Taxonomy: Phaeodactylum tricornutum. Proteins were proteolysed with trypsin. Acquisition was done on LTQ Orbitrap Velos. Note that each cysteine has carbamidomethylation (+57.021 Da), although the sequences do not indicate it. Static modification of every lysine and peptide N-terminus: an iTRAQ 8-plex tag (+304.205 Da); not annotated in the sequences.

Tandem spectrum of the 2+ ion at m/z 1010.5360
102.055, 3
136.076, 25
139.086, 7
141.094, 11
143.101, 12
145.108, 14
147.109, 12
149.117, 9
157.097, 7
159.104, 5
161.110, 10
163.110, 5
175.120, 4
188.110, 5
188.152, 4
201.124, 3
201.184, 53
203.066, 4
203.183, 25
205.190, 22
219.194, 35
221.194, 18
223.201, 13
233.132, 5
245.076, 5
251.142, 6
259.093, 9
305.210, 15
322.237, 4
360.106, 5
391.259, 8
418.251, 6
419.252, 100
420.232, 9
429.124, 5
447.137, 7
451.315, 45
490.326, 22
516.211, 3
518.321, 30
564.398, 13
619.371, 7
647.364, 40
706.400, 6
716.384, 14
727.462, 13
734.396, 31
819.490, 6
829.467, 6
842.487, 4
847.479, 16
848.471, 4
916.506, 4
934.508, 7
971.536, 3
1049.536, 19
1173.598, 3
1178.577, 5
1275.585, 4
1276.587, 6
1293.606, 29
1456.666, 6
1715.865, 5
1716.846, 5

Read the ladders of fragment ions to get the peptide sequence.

The precursor, m/z 1010.5360 with charge state 2+, has neutral mass 2019.057 Da.

Series: y; read from: C-terminus; start: water plus a proton (19.018):
y1 451.315: +432.297 = K(+304.21)
y2 564.398: +113.083 = L/I
y3 727.462: +163.064 = Y
y4 842.487: +115.025 = D
y5 971.536: +129.049 = E
y7 1173.598: +202.062 = possibly A + M, or D + S
Between the last y ion and the whole peptide (MH+): 846.47 = an open gap

For the b series, read from the N-terminus and start from a proton (1.007):
b1 419.252: +418.245 = N with the terminal +304.21
b2 518.321: +99.069 = V
b3 647.364: +129.043 = E
b4 734.396: +87.032 = S
b5 847.479: +113.083 = L/I
b6 934.508: +87.029 = S
b7 1049.536: +115.028 = D
b8 1178.577: +129.041 = E
b9 1293.606: +115.029 = D
b10 1456.666: +163.060 = Y
Gap between the last b ion and the whole peptide (MH+, less water): 545.39 = possibly K(+304.21) + L/I

The peptide in the match is NVESLSDEDYLK, at 2019.062 Da by calculation. Telling L from I takes more than these masses.

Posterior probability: 99%
Fragment matches: y1+ +K (451.315) | y2+ +L (564.398) | y3+ +Y (727.462) | y4+ +D (842.487) | y5+ +E (971.536) | y7+ +SD (1173.598) | b1+ +N (419.252) | b2+ +V (518.321) | b3+ +E (647.364) | b4+ +S (734.396) | b5+ +L (847.479) | b6+ +S (934.508) | b7+ +D (1049.536) | b8+ +E (1178.577) | b9+ +D (1293.606) | b10+ +Y (1456.666) | b4-H2O+ (716.384) | b5-H2O+ (829.467) | b6-H2O+ (916.506) | b9-H2O+ (1275.585) | b9-NH3+ (1276.587) | a1+ (391.259) | a2+ (490.326) | a3+ (619.371) | a4+ (706.400) | int(SL) (201.124) | int(SD) (203.066) | int(DE) (245.076) | immonium E (102.055) | immonium Y (136.076) | cleaved tag (305.210)